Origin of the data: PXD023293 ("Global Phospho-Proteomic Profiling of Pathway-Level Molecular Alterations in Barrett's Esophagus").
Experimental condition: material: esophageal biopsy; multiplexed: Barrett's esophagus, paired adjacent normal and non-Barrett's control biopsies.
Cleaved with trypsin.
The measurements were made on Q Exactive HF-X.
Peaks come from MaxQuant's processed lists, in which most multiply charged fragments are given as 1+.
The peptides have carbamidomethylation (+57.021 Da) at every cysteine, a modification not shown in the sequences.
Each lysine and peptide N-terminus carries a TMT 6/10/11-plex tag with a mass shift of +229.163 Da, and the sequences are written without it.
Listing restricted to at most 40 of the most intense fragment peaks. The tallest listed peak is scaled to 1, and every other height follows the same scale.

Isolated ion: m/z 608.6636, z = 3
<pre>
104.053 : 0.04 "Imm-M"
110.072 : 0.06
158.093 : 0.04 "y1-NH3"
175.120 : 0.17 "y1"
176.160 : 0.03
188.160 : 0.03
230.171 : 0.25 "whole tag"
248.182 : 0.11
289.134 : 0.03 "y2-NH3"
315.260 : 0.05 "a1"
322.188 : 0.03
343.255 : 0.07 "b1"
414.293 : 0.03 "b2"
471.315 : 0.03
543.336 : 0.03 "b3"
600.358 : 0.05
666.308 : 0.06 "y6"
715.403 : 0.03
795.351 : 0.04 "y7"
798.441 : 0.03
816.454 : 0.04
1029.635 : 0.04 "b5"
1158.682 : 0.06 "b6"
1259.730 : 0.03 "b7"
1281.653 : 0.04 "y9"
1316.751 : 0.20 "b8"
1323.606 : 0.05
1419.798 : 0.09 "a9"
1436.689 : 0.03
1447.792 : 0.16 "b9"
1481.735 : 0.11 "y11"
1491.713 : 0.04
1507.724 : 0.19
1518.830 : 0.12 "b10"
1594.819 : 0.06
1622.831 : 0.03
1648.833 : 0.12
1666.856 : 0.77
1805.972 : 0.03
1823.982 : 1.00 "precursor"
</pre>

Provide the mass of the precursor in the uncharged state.
Applying (m/z − 1.00728) × 3 yields 1822.969 Da.

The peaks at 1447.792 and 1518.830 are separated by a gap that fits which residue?
The gap comes to 71.038. The residue that fits is alanine (A), residue mass 71.037.

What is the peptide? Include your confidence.
1. LAEKEETGMAMR: 99%

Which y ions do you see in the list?
y1, y6, y7, y9 and y11.

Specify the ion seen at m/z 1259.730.
Ion: b7. m/z: 1259.730. Corresponds to the first 7 residues (LAEKEET), charge 1+.

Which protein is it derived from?
Protein-glutamine gamma-glutamyltransferase 2 (TGM2, P21980), residues 465 to 476.